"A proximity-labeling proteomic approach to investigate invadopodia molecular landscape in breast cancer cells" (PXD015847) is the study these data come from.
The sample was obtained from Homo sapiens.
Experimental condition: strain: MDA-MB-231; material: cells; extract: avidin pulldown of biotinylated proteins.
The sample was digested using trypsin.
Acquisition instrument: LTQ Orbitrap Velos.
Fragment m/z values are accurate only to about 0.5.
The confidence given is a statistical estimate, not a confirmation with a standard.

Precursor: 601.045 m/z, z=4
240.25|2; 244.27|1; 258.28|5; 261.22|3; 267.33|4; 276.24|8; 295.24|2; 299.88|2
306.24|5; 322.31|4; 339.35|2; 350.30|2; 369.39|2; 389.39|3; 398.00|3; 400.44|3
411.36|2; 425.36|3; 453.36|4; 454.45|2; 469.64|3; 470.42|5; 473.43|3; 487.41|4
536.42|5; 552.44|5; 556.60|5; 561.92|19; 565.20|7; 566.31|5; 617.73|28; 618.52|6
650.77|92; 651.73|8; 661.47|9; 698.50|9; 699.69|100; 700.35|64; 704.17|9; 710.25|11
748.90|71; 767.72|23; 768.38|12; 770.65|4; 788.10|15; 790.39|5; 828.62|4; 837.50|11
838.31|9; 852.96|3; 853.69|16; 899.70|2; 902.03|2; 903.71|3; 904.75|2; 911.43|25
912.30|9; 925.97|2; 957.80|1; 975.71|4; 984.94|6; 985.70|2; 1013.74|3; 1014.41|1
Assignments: 276.24 y2 +EK; 790.39 y13++; 617.73 y15+++ +NR; 650.77 y16+++ +V; 699.69 y17+++ +F; 767.72 y19+++ +GF; 306.24 b3 +TGF; 453.36 b4 +F
Match: TGFFVNRPDSYC[Carbamidomethyl]SILRPDEK, probability 0.90
PTMs: carbamidomethylation on C12
Chemical formula: C106H161N29O33S
Monoisotopic mass: 2400.1532 Da
Intensity explained: 38%
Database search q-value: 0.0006
From protein: Polyphosphoinositide phosphatase (FIG4, Q92562)
Observed mass: 2400.151 Da